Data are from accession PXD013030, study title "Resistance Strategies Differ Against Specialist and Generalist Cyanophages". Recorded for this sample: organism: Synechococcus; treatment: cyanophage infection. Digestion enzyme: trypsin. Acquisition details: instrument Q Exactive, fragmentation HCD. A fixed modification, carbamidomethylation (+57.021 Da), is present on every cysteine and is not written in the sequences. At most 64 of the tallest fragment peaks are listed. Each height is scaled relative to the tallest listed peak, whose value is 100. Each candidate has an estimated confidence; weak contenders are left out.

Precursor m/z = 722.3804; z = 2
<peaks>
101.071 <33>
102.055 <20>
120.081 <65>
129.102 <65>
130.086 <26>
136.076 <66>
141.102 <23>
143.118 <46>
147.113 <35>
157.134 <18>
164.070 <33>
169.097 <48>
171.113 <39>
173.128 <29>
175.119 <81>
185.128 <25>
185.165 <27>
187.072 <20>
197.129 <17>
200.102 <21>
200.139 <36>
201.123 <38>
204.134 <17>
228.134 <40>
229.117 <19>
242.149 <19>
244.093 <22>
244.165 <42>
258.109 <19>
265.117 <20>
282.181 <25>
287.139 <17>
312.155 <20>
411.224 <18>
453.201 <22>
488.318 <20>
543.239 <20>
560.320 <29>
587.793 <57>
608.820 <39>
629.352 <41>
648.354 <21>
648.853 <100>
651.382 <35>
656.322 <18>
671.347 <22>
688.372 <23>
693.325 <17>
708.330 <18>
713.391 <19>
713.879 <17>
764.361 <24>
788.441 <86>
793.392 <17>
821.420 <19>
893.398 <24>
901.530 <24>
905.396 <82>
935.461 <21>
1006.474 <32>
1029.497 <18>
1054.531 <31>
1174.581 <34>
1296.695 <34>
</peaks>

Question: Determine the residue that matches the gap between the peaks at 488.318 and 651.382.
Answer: For a gap of 163.064, the match is tyrosine (Y), with residue mass 163.063.

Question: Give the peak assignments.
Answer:
| m/z | ion |
|---|---|
| 175.119 | y1 |
| 488.318 | y4 |
| 651.382 | y5 |
| 788.441 | y6 |
| 901.530 | y7 |
| 629.352 | y10^2+ |
| 187.072 | b2 |
| 543.239 | b5 |
| 656.322 | b6 |
| 793.392 | b7 |
| 713.391 | p-H2O^2+ |
| 713.879 | p-NH3^2+ |
| 101.071 | Q immonium |
| 136.076 | Y immonium |

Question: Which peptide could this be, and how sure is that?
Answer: {"ADLDQIHYSLIR": "99%"}